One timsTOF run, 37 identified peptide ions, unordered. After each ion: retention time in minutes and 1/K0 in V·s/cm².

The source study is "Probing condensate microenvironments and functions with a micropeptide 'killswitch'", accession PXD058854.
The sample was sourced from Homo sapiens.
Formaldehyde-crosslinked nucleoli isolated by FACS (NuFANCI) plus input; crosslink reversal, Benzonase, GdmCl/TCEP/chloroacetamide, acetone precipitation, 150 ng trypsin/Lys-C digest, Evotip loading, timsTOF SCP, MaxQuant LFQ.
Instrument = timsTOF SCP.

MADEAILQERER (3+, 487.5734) RT 22.0 min; 1/K0 = 0.800
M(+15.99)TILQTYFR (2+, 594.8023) RT 44.6 min; 1/K0 = 0.888
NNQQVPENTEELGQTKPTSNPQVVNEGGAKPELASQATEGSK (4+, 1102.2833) RT 27.6 min; 1/K0 = 1.107
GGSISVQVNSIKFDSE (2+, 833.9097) RT 38.3 min; 1/K0 = 1.058
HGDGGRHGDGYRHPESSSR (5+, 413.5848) RT 10.1 min; 1/K0 = 0.739
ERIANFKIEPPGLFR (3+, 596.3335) RT 41.4 min; 1/K0 = 0.873
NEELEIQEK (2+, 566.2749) RT 19.6 min; 1/K0 = 0.882
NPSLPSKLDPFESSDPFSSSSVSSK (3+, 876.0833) RT 44.3 min; 1/K0 = 0.984
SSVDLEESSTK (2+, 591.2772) RT 15.3 min; 1/K0 = 0.879
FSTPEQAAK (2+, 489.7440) RT 15.1 min; 1/K0 = 0.816
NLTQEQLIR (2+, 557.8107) RT 26.6 min; 1/K0 = 0.880
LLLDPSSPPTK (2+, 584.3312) RT 30.8 min; 1/K0 = 0.906
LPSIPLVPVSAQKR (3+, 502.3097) RT 40.9 min; 1/K0 = 0.782
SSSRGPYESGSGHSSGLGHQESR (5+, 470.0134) RT 11.2 min; 1/K0 = 0.844
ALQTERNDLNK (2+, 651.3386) RT 12.4 min; 1/K0 = 0.952
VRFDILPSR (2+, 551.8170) RT 34.7 min; 1/K0 = 0.878
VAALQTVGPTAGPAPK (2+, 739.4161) RT 26.9 min; 1/K0 = 0.993
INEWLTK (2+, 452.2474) RT 26.4 min; 1/K0 = 0.780
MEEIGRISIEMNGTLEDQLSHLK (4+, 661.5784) RT 49.3 min; 1/K0 = 0.929
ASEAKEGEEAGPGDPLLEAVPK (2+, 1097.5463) RT 36.2 min; 1/K0 = 1.237
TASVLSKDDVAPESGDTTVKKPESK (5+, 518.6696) RT 19.0 min; 1/K0 = 0.842
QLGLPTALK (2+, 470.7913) RT 35.1 min; 1/K0 = 0.821
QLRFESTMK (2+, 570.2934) RT 20.9 min; 1/K0 = 0.920
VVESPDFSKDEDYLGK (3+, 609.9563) RT 30.8 min; 1/K0 = 0.835
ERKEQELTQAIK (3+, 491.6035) RT 15.9 min; 1/K0 = 0.783
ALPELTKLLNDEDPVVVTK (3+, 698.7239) RT 50.3 min; 1/K0 = 0.884
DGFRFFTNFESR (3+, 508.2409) RT 44.6 min; 1/K0 = 0.765
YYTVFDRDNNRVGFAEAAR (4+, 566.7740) RT 32.4 min; 1/K0 = 0.840
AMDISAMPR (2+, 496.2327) RT 27.5 min; 1/K0 = 0.829
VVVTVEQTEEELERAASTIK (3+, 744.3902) RT 51.3 min; 1/K0 = 0.992
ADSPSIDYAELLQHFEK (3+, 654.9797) RT 49.4 min; 1/K0 = 0.913
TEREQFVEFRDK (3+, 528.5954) RT 20.8 min; 1/K0 = 0.797
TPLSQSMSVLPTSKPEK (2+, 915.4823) RT 32.7 min; 1/K0 = 1.121
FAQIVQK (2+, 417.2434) RT 18.9 min; 1/K0 = 0.742
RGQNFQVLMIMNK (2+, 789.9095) RT 40.0 min; 1/K0 = 1.051
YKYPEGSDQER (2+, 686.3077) RT 12.4 min; 1/K0 = 0.942
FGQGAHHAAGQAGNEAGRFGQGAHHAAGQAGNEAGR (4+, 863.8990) RT 15.2 min; 1/K0 = 1.048